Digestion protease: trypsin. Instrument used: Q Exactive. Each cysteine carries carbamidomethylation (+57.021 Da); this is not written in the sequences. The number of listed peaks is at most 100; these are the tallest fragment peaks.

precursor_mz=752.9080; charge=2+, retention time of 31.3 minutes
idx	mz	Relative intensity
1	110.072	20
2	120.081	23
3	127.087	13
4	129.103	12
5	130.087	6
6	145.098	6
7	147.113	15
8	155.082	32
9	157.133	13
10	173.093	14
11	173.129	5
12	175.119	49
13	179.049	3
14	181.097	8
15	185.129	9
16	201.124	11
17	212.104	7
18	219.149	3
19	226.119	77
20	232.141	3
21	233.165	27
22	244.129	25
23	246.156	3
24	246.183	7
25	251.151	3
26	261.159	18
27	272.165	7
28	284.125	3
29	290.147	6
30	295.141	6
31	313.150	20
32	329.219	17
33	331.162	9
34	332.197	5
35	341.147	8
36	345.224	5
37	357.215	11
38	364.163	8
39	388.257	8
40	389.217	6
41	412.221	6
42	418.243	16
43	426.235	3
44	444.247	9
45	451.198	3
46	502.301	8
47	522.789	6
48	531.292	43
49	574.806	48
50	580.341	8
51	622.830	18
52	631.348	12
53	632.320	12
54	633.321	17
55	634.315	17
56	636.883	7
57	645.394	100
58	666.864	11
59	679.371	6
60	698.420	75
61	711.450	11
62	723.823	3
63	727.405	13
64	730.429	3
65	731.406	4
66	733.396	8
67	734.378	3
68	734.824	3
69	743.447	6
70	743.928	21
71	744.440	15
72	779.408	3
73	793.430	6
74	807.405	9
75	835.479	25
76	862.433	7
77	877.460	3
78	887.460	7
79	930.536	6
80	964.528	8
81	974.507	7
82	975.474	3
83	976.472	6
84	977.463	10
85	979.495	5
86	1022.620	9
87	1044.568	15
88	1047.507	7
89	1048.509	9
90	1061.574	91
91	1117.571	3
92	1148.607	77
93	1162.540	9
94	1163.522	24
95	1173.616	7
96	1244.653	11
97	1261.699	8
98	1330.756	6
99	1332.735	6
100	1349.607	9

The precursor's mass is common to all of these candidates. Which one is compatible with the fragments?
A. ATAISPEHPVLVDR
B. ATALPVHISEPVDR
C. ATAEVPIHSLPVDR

Option A, ATAISPEHPVLVDR. Series b and y, matched ions: 21 for A, 12 for B and 10 for C.

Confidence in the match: confident, 99%
Annotated peaks: 175.119 -> y1 | 290.147 -> y2 | 389.217 -> y3 | 502.301 -> y4 | 698.420 -> y6 | 835.479 -> y7 | 418.243 -> y7²⁺ | 964.528 -> y8 | 1061.574 -> y9 | 531.292 -> y9²⁺ | 1148.607 -> y10 | 574.806 -> y10²⁺ | 1261.699 -> y11 | 631.348 -> y11²⁺ | 1332.735 -> y12 | 666.864 -> y12²⁺ | 173.093 -> b2 | 244.129 -> b3 | 357.215 -> b4 | 444.247 -> b5 | 807.405 -> b8 | 1044.568 -> y9-NH3 | 1244.653 -> y11-NH3 | 622.830 -> y11-NH3²⁺ | 155.082 -> b2-H2O | 226.119 -> b3-H2O | 426.235 -> b5-H2O | 145.098 -> a2 | 329.219 -> a4 | 779.408 -> a8 | 157.133 -> int. AI-CO | 173.129 -> int. IS-CO | 185.129 -> int. AI | 201.124 -> int. IS | 364.163 -> int. PEH | 451.198 -> int. SPEH | 110.072 -> immonium H